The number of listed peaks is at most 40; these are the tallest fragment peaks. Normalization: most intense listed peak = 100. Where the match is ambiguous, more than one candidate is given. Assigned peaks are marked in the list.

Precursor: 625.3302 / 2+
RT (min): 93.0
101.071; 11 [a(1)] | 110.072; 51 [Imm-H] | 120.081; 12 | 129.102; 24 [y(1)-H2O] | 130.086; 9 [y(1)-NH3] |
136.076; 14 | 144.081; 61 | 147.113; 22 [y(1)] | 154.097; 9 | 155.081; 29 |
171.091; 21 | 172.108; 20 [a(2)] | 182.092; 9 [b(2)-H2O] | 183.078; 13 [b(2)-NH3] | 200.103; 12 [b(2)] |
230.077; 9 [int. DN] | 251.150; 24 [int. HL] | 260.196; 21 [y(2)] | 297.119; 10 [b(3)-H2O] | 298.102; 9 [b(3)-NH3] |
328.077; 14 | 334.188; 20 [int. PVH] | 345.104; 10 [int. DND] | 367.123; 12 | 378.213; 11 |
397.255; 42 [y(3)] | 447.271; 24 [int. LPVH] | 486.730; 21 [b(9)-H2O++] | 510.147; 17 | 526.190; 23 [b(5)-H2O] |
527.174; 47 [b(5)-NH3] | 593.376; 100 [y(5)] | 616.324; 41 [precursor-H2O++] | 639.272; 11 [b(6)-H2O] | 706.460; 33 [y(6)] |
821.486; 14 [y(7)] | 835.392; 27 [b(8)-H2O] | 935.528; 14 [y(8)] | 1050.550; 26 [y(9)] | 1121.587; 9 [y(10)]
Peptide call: QADNDLPVHLK (99%)
Mods: none; Calculated mass: 1248.6463 Da; Mass error: -0.3 ppm; Share of listed intensity explained: 78%; Backbone bonds with an ion: 9 of 10; Taxon: Mus musculus; Peptide ends: one end was not made by the enzyme; Stretches of unproven order: P7-V8

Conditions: organism=Mus musculus. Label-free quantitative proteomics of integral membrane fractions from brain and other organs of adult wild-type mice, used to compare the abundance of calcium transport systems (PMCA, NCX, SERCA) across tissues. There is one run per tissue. Sample conditions: genotype: wild type; material: heart; extract: integral membrane fraction (carbonate-extracted); time: adult. Enzymatic digestion was performed using trypsin.